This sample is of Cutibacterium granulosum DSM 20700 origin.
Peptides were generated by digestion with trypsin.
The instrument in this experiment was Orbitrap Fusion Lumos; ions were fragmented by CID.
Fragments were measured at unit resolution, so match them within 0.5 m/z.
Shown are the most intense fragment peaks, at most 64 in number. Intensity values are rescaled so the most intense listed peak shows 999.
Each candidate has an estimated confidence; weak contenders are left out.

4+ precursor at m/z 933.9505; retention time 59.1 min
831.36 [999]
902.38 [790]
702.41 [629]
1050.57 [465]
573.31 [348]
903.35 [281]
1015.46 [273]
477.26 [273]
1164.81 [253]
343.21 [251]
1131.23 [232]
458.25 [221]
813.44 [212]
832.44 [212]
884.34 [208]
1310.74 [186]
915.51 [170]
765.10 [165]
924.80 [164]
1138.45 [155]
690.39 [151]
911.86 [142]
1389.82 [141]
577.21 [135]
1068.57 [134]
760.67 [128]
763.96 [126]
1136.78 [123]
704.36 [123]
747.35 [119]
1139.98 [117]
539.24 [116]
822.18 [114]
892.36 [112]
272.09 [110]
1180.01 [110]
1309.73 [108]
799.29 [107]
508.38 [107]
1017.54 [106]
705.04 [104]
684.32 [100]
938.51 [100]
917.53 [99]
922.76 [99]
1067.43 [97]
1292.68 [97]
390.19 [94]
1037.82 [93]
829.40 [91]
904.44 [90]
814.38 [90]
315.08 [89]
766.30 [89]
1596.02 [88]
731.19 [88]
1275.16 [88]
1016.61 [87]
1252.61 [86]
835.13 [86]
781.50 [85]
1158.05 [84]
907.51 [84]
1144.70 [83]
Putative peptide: FTGDTTAAGIDPQPTRQDKDELFAAALAEEDDAPR (strong, 90%)
Molecular formula: C159H246N44O60
Error: +4.8 ppm
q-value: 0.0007
Organism: Cutibacterium granulosum
Neutral mass: 3731.773 Da
Residues whose order the peaks leave open: F1-T6, A7-D11, P12-A26, P34-R35
What each peak is:
272.09  y2
343.21  y3
458.25  y4
508.38  y9^2
573.31  y5
684.32  y6-18
702.41  y6
747.35  b8-18
831.36  y7
832.44  y7 13C
884.34  y8-18
902.38  y8
903.35  y8 13C
907.51  a10
917.53  b10-18
1015.46  y9
1016.61  y9 13C
1037.82  y29^3
1050.57  b11